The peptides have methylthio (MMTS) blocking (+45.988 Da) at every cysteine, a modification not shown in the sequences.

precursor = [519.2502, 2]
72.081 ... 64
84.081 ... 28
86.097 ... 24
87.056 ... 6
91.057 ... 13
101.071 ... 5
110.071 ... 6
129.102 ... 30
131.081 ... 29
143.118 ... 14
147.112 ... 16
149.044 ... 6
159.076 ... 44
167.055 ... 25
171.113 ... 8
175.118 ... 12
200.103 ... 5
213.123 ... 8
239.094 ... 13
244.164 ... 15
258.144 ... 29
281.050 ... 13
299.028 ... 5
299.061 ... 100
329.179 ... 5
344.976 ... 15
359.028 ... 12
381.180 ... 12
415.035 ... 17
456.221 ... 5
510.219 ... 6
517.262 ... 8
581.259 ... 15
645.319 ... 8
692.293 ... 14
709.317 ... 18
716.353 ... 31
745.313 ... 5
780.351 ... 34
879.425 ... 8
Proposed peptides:
  SAVAQAESM[+15.9949]K [0.99]
Molecular formula: C41H72N12O17S; Intensity explained: 59%; Cleavages seen: 7 of 9; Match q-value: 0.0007; Termini: one end was not made by the enzyme; Stretches of unproven order: S1-A2, S8-M9
Assigned peaks:
72.081 ... 64 "Imm-V"
84.081 ... 28 "Imm-K-NH3"
86.097 ... 24 "?"
87.056 ... 6 "?"
91.057 ... 13 "?"
101.071 ... 5 "Imm-Q"
110.071 ... 6 "?"
129.102 ... 30 "y(1)-H2O"
131.081 ... 29 "a(2)"
143.118 ... 14 "int(AV-CO)"
147.112 ... 16 "y(1)"
149.044 ... 6 "?"
159.076 ... 44 "b(2)"
167.055 ... 25 "?"
171.113 ... 8 "int(AV)"
175.118 ... 12 "?"
200.103 ... 5 "int(AQ)"
213.123 ... 8 "?"
239.094 ... 13 "?"
244.164 ... 15 "?"
258.144 ... 29 "b(3)"
281.050 ... 13 "?"
299.028 ... 5 "?"
299.061 ... 100 "?"
329.179 ... 5 "b(4)"
344.976 ... 15 "?"
359.028 ... 12 "?"
381.180 ... 12 "y(3)"
415.035 ... 17 "?"
456.221 ... 5 "?"
510.219 ... 6 "y(4)"
517.262 ... 8 "y(5)-CH4SO"
581.259 ... 15 "y(5)"
645.319 ... 8 "y(6)-CH4SO"
692.293 ... 14 "y(6)-NH3"
709.317 ... 18 "y(6)"
716.353 ... 31 "y(7)-CH4SO"
745.313 ... 5 "?"
780.351 ... 34 "y(7)"
879.425 ... 8 "y(8)"

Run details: The sample derives from Saccharomyces cerevisiae. Sample details: material: whole cell lysate, affinity pulldown eluate; medium: YPD; time: mid-exponential phase. Protease: trypsin. Acquisition was done on Q Exactive.